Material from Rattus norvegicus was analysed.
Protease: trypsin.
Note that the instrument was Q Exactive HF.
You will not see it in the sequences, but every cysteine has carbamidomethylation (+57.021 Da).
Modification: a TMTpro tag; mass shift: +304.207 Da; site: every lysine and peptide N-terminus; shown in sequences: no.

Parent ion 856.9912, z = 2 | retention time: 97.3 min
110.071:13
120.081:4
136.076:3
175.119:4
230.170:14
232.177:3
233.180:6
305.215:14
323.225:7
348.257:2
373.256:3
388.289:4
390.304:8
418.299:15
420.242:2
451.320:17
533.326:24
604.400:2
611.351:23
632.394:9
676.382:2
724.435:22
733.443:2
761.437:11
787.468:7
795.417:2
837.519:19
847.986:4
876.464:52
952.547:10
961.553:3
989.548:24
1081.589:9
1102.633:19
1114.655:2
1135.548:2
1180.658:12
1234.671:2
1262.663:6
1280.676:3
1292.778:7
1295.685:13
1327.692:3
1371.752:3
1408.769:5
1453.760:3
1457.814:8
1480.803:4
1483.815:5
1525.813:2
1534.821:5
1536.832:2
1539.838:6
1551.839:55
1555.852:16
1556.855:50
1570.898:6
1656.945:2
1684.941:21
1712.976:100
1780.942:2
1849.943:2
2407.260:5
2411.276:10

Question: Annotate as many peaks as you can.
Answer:
mz,ion
451.320,y1+ +K
611.351,y2+ +C
724.435,y3+ +L
837.519,y4+ +I
952.547,y5+ +D
1081.589,y6+ +E
1180.658,y7+ +V
1295.685,y8+ +D
418.299,b1+ +I
533.326,b2+ +D
632.394,b3+ +V
761.437,b4+ +E
876.464,b5+ +D
989.548,b6+ +I
1102.633,b7+ +L
1262.663,b8+ +C
390.304,a1+
604.400,a3+
733.443,a4+
961.553,a6+
1234.671,a8+
847.986,p-H2O++
1712.976,p+
305.215,whole tag

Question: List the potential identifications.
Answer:
1. IDVEDILCK | 99%

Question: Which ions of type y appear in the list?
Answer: y1, y2, y3, y4, y5, y6, y7 and y8.

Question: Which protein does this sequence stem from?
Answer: TBC1 domain family, member 15 (Tbc1d15, F7EZ89), residues 598 to 606.

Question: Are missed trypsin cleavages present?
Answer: Missed sites: 0.